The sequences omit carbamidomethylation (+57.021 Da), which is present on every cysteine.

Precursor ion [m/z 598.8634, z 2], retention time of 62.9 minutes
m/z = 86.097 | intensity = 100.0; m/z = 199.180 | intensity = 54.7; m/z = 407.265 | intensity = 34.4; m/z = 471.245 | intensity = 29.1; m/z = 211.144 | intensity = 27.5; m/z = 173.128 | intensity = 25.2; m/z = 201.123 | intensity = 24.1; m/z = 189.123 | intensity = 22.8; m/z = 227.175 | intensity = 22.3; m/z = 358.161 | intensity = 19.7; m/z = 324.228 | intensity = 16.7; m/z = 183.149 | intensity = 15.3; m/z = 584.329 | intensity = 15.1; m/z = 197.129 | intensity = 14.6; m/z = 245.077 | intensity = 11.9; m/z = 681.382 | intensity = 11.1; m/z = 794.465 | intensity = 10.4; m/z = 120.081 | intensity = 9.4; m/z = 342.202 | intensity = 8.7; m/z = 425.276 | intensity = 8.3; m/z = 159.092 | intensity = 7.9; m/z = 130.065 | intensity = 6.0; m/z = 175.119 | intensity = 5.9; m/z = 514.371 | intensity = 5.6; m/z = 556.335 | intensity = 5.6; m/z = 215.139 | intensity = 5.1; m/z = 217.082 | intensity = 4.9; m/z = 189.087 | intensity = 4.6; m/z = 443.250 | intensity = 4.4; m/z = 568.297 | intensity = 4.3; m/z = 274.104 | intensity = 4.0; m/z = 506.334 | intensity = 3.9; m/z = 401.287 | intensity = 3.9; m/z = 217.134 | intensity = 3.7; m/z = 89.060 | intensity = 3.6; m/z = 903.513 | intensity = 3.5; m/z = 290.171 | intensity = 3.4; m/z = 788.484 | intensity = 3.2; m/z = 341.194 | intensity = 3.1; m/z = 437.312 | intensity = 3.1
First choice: LIDEIPIITVA
Estimated probability: 0.99
Competing matches: none
Modified residues: none; Elemental formula: C56H97N11O17; Monoisotopic mass: 1195.7064 Da; Bond coverage: 8 of 10; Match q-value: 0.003; Specificity: one end was not made by the enzyme
Assignments: 86.097 immonium L/I, 173.128 internal TV-CO, 183.149 internal IP-CO, 189.123 y2, 197.129 internal IT-H2O, 199.180 a2, 201.123 internal TV, 211.144 internal IP, 215.139 internal IT, 217.082 internal DE-CO, 227.175 b2, 245.077 internal DE, 290.171 y3, 324.228 internal IPI, 342.202 b3, 358.161 internal IDE, 425.276 internal PIIT, 437.312 internal IPII, 443.250 a4, 471.245 b4, 556.335 a5, 584.329 b5, 681.382 b6, 794.465 b7

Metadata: Proteins were subjected to digestion with trypsin. Mass spectrometer Q Exactive, fragmentation HCD.